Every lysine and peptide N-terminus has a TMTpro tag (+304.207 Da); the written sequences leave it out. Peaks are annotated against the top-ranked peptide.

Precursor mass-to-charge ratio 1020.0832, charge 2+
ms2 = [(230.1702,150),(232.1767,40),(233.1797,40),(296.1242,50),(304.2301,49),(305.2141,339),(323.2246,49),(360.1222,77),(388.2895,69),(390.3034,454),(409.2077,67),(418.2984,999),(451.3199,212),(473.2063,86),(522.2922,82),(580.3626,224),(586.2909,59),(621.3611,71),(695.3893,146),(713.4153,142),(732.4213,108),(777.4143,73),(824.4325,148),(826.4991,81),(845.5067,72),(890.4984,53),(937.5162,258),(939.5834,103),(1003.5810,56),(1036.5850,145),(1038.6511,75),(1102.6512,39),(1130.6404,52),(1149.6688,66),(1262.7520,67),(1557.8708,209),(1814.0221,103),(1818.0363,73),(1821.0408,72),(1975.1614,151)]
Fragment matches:
y1	451.3199
y2	580.3626
y3	695.3893
y4	824.4325
y5	937.5162
y6	1036.5850
y7	1149.6688
y8	1262.7520
b1	418.2984
b4	777.4143
b5	890.4984
b6	1003.5810
b7	1102.6512
y11-CH4SO	1557.8708
b4-CH4SO	713.4153
b5-CH4SO	826.4991
b6-CH4SO	939.5834
b7-CH4SO	1038.6511
a1	390.3034
internal PM[+15.9949]D	360.1222
internal PM[+15.9949]DL	473.2063
internal PM[+15.9949]DLL	586.2909
cleaved tag	305.2141
Potential peptides: {"LPM[+15.9949]DLLVLEDEK": "secure, 99%"}
Modified residues: oxidation on M3
Elemental formula: C79[13C]14H157N15[15N]4O28S
Monoisotopic mass: 2038.1517 Da
Matched intensity: 76%
Backbone bonds with an ion: 9 of 11
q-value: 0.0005
Organism: Homo sapiens
Precursor neutral mass: 2038.152 Da

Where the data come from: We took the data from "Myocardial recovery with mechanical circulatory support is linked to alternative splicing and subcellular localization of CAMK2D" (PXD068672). Sample species: Homo sapiens. Sample details: material: left ventricular myocardium. enzyme=trypsin. Recorded on Q Exactive HF-X. Fragments with a clear isotope pattern were recalculated as singly charged ions.